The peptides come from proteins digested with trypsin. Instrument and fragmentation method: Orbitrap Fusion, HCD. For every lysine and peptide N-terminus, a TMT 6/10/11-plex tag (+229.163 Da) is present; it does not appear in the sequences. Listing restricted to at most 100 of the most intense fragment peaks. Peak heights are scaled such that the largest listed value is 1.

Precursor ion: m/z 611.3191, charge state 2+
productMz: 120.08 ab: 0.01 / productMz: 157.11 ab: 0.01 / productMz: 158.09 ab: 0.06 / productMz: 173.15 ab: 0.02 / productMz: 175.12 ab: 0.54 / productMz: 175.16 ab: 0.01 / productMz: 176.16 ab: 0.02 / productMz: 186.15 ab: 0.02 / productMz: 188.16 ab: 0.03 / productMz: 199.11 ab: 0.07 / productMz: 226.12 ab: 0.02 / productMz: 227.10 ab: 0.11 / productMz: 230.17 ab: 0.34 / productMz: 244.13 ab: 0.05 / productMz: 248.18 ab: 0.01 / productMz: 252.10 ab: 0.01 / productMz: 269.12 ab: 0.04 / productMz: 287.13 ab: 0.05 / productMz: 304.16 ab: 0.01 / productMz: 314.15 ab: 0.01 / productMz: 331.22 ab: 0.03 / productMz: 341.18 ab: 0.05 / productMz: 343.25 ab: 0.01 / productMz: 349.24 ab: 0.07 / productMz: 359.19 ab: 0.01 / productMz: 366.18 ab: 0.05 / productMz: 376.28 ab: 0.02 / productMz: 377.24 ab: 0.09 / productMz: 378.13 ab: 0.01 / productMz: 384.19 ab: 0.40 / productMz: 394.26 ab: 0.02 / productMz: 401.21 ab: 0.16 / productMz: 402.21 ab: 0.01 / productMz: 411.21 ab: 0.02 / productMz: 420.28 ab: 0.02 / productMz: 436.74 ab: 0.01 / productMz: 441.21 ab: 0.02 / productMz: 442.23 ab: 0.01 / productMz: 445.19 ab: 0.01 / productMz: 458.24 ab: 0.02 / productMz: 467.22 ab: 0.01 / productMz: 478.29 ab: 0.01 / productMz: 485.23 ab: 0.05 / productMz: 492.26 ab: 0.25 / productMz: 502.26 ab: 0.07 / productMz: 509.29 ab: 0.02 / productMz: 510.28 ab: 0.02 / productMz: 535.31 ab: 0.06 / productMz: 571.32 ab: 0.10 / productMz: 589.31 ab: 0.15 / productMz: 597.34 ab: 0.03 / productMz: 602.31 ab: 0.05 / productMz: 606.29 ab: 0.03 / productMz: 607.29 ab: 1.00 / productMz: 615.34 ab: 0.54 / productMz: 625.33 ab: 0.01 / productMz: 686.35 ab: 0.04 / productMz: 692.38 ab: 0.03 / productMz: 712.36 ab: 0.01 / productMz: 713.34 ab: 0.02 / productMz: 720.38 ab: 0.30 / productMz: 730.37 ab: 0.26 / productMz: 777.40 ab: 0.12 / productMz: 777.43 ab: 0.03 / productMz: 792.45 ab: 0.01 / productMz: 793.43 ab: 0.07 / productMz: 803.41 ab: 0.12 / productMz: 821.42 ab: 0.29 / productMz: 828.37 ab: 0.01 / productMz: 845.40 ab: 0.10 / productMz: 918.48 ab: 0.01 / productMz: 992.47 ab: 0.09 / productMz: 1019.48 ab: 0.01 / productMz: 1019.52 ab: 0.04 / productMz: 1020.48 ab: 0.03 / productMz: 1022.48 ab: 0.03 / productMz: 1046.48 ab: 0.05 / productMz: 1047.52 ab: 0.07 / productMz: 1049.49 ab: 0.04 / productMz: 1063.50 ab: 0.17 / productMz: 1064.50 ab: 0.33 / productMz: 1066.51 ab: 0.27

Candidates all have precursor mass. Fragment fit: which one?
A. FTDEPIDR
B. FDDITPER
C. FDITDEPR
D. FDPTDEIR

Answer B: FDDITPER. Matched b and y ions: 5 for A, 14 for B, 8 for C and 6 for D.

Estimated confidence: 0.99
Fragment ions: 175.12 y1+, 304.16 y2+, 401.21 y3+, 502.26 y4+, 615.34 y5+, 730.37 y6+, 845.40 y7+, 377.24 b1+, 492.26 b2+, 607.29 b3+, 720.38 b4+, 821.42 b5+, 918.48 b6+, 1047.52 b7+, 157.11 y1-H2O+, 158.09 y1-NH3+, 287.13 y2-NH3+, 384.19 y3-NH3+, 485.23 y4-NH3+, 597.34 y5-H2O+, 712.36 y6-H2O+, 713.34 y6-NH3+, 828.37 y7-NH3+, 803.41 b5-H2O+, 349.24 a1+, 692.38 a4+, 793.43 a5+, 1019.52 a7+, 602.31 prec-H2O++, 199.11 TP internal, 227.10 PE internal, 445.19 DDIT internal, 120.08 immonium F, 230.17 tag ion